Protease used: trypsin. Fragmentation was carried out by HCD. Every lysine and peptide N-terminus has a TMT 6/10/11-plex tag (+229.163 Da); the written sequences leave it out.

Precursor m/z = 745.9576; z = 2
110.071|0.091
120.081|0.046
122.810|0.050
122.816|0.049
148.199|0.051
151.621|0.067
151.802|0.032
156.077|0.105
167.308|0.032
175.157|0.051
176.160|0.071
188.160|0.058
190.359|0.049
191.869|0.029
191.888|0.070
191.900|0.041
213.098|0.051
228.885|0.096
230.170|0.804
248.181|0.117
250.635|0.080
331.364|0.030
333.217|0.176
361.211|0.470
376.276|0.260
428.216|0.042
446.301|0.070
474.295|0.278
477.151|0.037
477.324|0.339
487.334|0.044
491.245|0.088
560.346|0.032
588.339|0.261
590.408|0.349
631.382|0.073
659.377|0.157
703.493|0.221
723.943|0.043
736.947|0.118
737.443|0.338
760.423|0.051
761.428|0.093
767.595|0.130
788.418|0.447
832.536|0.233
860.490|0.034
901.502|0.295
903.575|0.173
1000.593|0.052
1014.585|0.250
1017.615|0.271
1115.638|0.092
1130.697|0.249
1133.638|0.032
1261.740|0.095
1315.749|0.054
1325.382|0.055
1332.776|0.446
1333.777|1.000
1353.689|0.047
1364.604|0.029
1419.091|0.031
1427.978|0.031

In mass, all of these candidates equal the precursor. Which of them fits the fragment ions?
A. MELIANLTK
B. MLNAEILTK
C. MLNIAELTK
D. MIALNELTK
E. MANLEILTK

Candidate B. Ion matches (b and y): 8 for A, 16 for B, 12 for C, 10 for D and 12 for E.

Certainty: secure
Annotated peaks: 230.17: cleaved tag, 361.21: b1, 788.42: b5, 590.41: y3, 477.32: y2, 737.44: parent-NH3++, 901.50: b6, 474.30: b2, 1017.62: y7, 588.34: b3, 376.28: y1, 1014.59: b7, 1130.70: y8, 832.54: y5, 703.49: y4, 333.22: a1, 903.58: y6, 659.38: b4, 736.95: parent-H2O++, 1115.64: b8, 631.38: a4, 446.30: a2, 1000.59: y7-NH3, 760.42: a5, 428.22: int(LNAE), 560.35: a3